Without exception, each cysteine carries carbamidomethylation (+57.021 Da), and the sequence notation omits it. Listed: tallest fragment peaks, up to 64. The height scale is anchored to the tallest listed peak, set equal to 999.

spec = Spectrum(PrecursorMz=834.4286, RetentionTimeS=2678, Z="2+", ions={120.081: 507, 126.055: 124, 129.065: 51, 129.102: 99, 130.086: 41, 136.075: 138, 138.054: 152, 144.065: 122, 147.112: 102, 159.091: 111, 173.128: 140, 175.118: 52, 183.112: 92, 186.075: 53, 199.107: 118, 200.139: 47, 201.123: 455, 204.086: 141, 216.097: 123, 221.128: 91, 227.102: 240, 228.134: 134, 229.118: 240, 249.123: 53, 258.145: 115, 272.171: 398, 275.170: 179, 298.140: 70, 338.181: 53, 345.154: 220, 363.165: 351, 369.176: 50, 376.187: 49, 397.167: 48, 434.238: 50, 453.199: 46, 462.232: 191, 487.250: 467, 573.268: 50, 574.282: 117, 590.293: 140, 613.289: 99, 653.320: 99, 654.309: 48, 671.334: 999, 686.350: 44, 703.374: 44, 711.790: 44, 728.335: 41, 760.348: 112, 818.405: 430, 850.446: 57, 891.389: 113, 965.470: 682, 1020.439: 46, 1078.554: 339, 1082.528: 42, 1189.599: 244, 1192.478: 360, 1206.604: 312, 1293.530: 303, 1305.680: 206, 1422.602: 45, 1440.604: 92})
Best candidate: FSQVQIFFPSPDQK
Confidence: very strong
Runners-up: -
Formula: C79H114N18O22 | Calculated monoisotopic mass: 1666.8355 Da | Error: +4.3 ppm | Backbone bonds with an ion: 10 of 13 | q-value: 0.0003 | Order taken from the database: F1-Q3, P11-D12
Ion assignments:
* 120.081 = F immonium
* 129.102 = y1-H2O
* 130.086 = y1-NH3
* 147.112 = y1
* 200.139 = internal QV-CO
* 216.097 = internal SQ
* 228.134 = internal QV
* 258.145 = y2-NH3
* 275.170 = y2
* 345.154 = b3-H2O
* 363.165 = b3
* 397.167 = internal PSPD
* 434.238 = a4
* 462.232 = b4
* 487.250 = y4
* 573.268 = b5-NH3
* 574.282 = y5
* 590.293 = b5
* 653.320 = y6-H2O
* 654.309 = y6-NH3
* 671.334 = y6
* 686.350 = b6-NH3
* 703.374 = b6
* 818.405 = y7
* 850.446 = b7
* 965.470 = y8
* 1078.554 = y9
* 1206.604 = y10
* 1305.680 = y11
Probably mixed in: DIFTGDEMFSDTYK [z=2] - b2 229.118, b3 376.187, y6 760.348, y7 891.389, y8 1020.439, y10 1192.478, y11 1293.530, y12 1440.604

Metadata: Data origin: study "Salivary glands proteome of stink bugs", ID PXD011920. Sample details: material: salivary glands (mature females); extract: soluble protein, trypsin digest. Protease for the digest: trypsin. Data were collected on Q Exactive Plus.